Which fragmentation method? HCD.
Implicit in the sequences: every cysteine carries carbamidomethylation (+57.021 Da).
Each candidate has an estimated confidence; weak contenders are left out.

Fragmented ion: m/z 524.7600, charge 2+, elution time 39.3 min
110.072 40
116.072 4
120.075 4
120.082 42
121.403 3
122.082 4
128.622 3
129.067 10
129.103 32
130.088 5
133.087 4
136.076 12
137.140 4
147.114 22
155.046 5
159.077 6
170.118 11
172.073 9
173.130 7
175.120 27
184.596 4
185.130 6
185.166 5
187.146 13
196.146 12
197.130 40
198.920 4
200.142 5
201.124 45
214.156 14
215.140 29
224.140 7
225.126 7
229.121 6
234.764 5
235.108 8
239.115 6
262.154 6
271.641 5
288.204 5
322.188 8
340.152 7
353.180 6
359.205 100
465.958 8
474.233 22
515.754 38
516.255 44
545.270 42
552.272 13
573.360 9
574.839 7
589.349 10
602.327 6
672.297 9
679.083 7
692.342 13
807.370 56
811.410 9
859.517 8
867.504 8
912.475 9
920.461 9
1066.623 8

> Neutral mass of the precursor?
(m/z − 1.00728) × 2 = 1047.505 Da.

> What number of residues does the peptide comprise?
Residue count: 9.

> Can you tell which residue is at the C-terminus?
The residue is arginine (R).

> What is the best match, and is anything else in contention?
QIDFADPSR, probability 0.99

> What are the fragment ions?
- 175.120: y1
- 262.154: y2
- 359.205: y3
- 474.233: y4
- 545.270: y5
- 692.342: y6
- 807.370: y7
- 920.461: y8
- 224.140: b2-H2O
- 225.126: b2-NH3
- 340.152: b3-NH3
- 672.297: b6-H2O
- 214.156: a2
- 515.754: parent-H2O++
- 516.255: parent-NH3++
- 201.124: internal ID-CO
- 229.121: internal ID
- 120.082: immonium F

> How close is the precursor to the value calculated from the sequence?
By calculation the m/z is 524.7565, which means an error of +6.6 ppm.

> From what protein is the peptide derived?
Guanine nucleotide-binding protein G(i) subunit alpha-2 (GNAI2, P04899), residues 92 to 100.